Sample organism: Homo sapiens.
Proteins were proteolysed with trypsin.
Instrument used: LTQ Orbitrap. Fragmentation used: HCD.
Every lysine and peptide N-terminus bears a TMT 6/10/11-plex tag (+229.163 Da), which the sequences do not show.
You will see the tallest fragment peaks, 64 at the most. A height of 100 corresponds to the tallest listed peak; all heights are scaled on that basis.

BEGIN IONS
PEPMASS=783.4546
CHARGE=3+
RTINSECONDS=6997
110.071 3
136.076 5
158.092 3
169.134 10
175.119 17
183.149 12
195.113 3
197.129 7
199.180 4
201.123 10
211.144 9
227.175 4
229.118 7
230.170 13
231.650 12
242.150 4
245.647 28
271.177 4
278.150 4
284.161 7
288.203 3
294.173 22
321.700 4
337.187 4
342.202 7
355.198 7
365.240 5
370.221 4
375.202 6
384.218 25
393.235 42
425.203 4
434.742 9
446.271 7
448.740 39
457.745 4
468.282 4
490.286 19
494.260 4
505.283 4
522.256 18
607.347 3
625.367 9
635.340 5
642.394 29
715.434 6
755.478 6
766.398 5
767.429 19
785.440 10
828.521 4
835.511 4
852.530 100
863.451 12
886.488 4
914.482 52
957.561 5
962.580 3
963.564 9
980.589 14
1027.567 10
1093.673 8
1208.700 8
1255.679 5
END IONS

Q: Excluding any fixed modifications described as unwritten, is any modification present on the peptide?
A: No, none.

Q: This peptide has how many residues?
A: The peptide is 19 residues long.

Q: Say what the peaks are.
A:
y1: 175.12
y2: 288.20
y4: 446.27
y6: 642.39
y6++: 321.70
y7: 755.48
y8: 852.53
y9: 980.59
y10: 1093.67
y11: 1208.70
b1: 393.24
b2: 490.29
b5: 785.44
b6: 914.48
b7: 1027.57
b9: 1255.68
y1-NH3: 158.09
y2-NH3: 271.18
y6-NH3: 625.37
y8-NH3: 835.51
y9-H2O: 962.58
y9-NH3: 963.56
b5-H2O: 767.43
a1: 365.24
a6: 886.49
PV-CO internal: 169.13
PL-CO internal: 183.15
PP internal: 195.11
PV internal: 197.13
LL-CO internal: 199.18
LD-CO internal: 201.12
PL internal: 211.14
LL internal: 227.18
LD internal: 229.12
LQ internal: 242.15
PVS internal: 284.16
LLD internal: 342.20
PVSA internal: 355.20
PPTE internal: 425.20
PVSAL internal: 468.28
PPPTE internal: 522.26
PPPTEL internal: 635.34
immonium Y: 136.08
tag ion: 230.17

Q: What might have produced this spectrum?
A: {"YPPPTELLDLQPLPVSALR": "very strong, 99%"}